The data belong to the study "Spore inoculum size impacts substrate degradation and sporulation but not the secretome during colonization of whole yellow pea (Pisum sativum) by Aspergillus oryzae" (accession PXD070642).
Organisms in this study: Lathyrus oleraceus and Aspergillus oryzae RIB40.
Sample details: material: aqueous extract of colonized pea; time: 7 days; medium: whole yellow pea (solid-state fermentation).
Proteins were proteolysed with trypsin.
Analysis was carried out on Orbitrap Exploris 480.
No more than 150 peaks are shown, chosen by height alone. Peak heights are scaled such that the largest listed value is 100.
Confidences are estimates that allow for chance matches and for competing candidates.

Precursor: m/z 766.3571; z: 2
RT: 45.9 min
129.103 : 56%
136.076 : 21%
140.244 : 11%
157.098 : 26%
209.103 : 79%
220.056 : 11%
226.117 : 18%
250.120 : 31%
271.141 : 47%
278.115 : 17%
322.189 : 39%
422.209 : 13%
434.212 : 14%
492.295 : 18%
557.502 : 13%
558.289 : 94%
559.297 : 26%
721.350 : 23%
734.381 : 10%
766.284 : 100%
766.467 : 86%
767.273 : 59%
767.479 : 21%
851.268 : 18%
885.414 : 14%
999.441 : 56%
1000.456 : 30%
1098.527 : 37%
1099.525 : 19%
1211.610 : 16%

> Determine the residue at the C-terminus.
K, that is, lysine.

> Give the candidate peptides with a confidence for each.
GVNYVDYYPQADK (0.99)

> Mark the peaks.
- y5, 558.289
- y6, 721.350
- y8, 999.441
- y9, 1098.527
- b2, 157.098
- b3, 271.141
- b4, 434.212
- a2, 129.103
- internal PQ, 226.117
- internal NY-CO, 250.120
- internal NY, 278.115
- imm(Y), 136.076
- y5 13C, 559.297
- y9 13C, 1099.525